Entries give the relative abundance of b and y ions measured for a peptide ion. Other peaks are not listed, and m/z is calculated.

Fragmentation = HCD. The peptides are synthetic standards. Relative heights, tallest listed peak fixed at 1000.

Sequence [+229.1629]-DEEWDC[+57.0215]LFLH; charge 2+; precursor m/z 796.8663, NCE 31
156.077|1000 = y1+
269.161|290 = y2+
345.197|40 = b1+
416.229|110 = y3+
474.240|30 = b2+
603.282|80 = b3+
689.344|40 = y5+
789.362|80 = b4+
904.389|210 = b5+
1064.419|190 = b6+
1177.503|300 = b7+
1324.572|380 = b8+
1437.656|240 = b9+

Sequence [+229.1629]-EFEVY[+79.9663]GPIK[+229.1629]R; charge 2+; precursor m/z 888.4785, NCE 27
175.119|1000 = y1+
359.213|870 = b1+
506.281|470 = b2+
532.377|350 = y2+
571.320|60 = y7++
635.324|760 = b3+
635.842|90 = y8++
709.376|510 = y9++
734.392|470 = b4+
742.514|160 = y4+
799.535|350 = y5+
801.423|330 = b9++
977.422|270 = b5+
1034.443|110 = b6+
1042.565|290 = y6+
1141.633|360 = y7+
1244.580|140 = b8+
1270.676|110 = y8+
1417.744|260 = y9+
1601.838|300 = b9+

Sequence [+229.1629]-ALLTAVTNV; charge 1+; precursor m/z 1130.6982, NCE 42
232.129|10 = y2+
301.207|1000 = b1+
414.291|930 = b2+
527.375|540 = b3+
628.423|420 = b4+
699.460|150 = b5+
798.529|30 = b6+

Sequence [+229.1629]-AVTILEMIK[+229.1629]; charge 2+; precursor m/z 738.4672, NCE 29
301.207|300 = b1+
376.276|1000 = y1+
400.276|820 = b2+
489.360|240 = y2+
501.323|260 = b3+
614.407|560 = b4+
620.400|560 = y3+
727.492|640 = b5+
749.443|610 = y4+
856.534|670 = b6+
862.527|940 = y5+
975.611|210 = y6+
987.575|320 = b7+
1076.659|910 = y7+
1100.659|500 = b8+
1175.727|220 = y8+

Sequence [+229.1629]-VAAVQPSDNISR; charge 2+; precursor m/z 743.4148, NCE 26
175.119|190 = y1+
262.151|40 = y2+
329.239|700 = b1+
375.235|30 = y3+
400.276|360 = b2+
471.313|410 = b3+
489.278|1000 = y4+
570.381|510 = b4+
604.305|30 = y5+
691.337|30 = y6+
698.440|910 = b5+
788.390|630 = y7+
882.525|40 = b7+
916.448|310 = y8+
997.552|570 = b8+
1015.517|240 = y9+
1086.554|270 = y10+
1111.594|60 = b9+
1157.591|650 = y11+
1224.679|50 = b10+
1311.711|80 = b11+

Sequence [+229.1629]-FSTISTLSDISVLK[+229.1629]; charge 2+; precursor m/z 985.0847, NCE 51
376.276|400 = y1+
377.239|1000 = b1+
464.271|960 = b2+
489.360|230 = y2+
565.318|960 = b3+
588.428|40 = y3+
675.460|50 = y4+
678.402|310 = b4+
765.434|260 = b5+
788.544|30 = y5+
866.482|90 = b6+
979.566|20 = b7+
1066.598|10 = b8+
1181.625|60 = b9+

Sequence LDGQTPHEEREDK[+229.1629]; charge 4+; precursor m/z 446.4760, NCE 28
229.118|100 = b2+
376.276|50 = y1+
388.727|30 = y4++
391.202|70 = y7+++
423.553|280 = y8+++
453.248|70 = y5++
457.235|150 = y9+++
499.921|20 = y10+++
517.769|100 = y6++
518.929|610 = y11+++
557.271|980 = y12+++
586.299|140 = y7++
634.825|1000 = y8++
685.349|340 = y9++